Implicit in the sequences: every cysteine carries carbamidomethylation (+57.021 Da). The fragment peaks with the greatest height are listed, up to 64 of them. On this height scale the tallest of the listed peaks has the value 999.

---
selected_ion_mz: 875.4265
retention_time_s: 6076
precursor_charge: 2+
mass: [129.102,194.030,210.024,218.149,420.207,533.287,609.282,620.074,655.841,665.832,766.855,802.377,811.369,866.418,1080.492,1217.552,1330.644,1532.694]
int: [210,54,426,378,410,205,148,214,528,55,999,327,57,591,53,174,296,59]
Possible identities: {"(pyro)-QAAADANRELGHLSDAK": "probable"}
PTMs: cyclisation to pyroglutamate on the N-terminus
Formula: C72H116N24O27
Monoisotopic mass: 1748.8442 Da
Precursor mass error: -3.3 ppm
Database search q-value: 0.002
Protein match: Aspartate ammonia-lyase (aspA, Q88C45)
Observed mass: 1748.838 Da
Stretches of unproven order: Q1-D5, A6-G11, S14-D15
Annotation: 218.149 (y2); 420.207 (y4); 533.287 (y5); 655.841 (y12^2+); 1080.492 (b11); 1217.552 (b12); 609.282 (b12^2+); 1330.644 (b13); 665.832 (b13^2+); 1532.694 (b15); 766.855 (b15^2+); 802.377 (b16^2+); 129.102 (y1-H2O); 866.418 (precursor-H2O^2+)

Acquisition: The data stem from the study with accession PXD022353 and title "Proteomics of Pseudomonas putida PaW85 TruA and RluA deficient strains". The sample is from Pseudomonas putida KT2440. The proteins were cleaved with trypsin. MS used: LTQ Orbitrap XL.